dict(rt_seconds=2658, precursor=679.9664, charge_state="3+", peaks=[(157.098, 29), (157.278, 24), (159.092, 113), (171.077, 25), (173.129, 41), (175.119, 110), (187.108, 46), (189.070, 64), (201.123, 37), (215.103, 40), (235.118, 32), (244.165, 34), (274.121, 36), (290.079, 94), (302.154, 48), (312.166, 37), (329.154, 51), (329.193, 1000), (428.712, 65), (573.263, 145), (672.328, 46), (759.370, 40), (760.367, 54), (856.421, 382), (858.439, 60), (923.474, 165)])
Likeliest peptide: GMLC[Carbamidomethyl]GFGAVC[Carbamidomethyl]EPSVEDPGR (strong)
Molecular formula: C84H132N24O29S3
Precursor error: +1.0 ppm
Share of listed intensity explained: 75%
Bond coverage: 8 of 18
Source protein: Agrin (Agrn, A2ASQ1)
Residues: 69-87
Protein's organism: Mus musculus
Order not shown by the fragments: G1-M2, C4-E11, E15-D16, P17-G18
Peak assignments:
175.119	y1
187.108	internal SV
189.070	b2
274.121	internal LC[Carbamidomethyl]
290.079	internal C[Carbamidomethyl]E
302.154	b3
312.166	y3-17
329.193	y3
428.712	y8^2
573.263	y5
672.328	y6
759.370	y7
856.421	y8

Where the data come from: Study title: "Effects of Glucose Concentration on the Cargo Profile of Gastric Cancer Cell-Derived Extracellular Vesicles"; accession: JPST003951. Organism of origin: Mus musculus. Recorded for this sample: strain: GAN-KP gastric cancer cells; material: extracellular vesicles from conditioned medium. The proteins underwent trypsin digestion. The experiment used Q Exactive as its mass spectrometer.